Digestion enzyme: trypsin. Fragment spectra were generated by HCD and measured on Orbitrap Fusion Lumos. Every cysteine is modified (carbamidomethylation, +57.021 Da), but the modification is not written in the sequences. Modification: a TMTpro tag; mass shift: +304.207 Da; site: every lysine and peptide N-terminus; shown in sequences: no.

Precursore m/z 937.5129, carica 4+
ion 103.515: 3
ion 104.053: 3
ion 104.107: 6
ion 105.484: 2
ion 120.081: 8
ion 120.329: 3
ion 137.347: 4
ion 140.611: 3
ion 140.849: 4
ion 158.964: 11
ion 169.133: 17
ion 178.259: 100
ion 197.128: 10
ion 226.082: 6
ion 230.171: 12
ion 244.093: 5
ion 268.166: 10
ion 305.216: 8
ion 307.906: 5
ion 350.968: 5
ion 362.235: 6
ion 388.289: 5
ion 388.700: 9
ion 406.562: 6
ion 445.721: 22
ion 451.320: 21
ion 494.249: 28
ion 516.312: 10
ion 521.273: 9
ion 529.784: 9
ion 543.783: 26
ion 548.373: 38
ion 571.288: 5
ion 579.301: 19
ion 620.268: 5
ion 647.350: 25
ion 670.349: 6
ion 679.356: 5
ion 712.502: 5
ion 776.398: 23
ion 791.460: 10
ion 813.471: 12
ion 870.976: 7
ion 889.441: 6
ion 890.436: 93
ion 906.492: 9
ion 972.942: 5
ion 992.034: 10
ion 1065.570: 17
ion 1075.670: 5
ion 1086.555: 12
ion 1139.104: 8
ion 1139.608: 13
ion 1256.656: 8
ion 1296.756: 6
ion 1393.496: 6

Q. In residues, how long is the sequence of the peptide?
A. Length: 27 residues.

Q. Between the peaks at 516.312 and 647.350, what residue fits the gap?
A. Delta = 131.038; match: methionine (M) (residue mass 131.040).

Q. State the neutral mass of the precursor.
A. Take the m/z, subtract 1.00728, multiply what remains by 4, and you get 3746.022 Da.

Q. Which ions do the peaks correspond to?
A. y1 +K 451.320 | y2 +P 548.373 | y4 +EN 791.460 | y5 +D 906.492 | y9 2+ 813.471 | y10 2+ +D 870.976 | y13 2+ +GAN 992.034 | y14 2+ +F 1065.570 | y15 2+ +F 1139.104 | b1 +G 362.235 | b3 +PG 516.312 | b4 +M 647.350 | b5 +E 776.398 | b6 +N 890.436 | b8 +PV 1086.555 | b10 +AV 1256.656 | internal-PV-CO 169.133 | internal-PV 197.128 | internal-EN-H2O 226.082 | internal-EN 244.093 | internal-PVA 268.166 | immonium M 104.053 | immonium F 120.081 | tag ion 305.216 | y15 2+ M+1 1139.608

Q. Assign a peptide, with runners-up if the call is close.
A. GPGMENPVAVTIFFGANDSSLKDENPK
Conf.: very likely

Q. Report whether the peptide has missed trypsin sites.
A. After K22; 1 in total.

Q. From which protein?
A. Isoamyl acetate-hydrolyzing esterase 1 homolog (Iah1, Q9DB29), residues 73 to 99.

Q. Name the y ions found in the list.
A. y1, y2, y4, y5, y9, y10, y13, y14 and y15.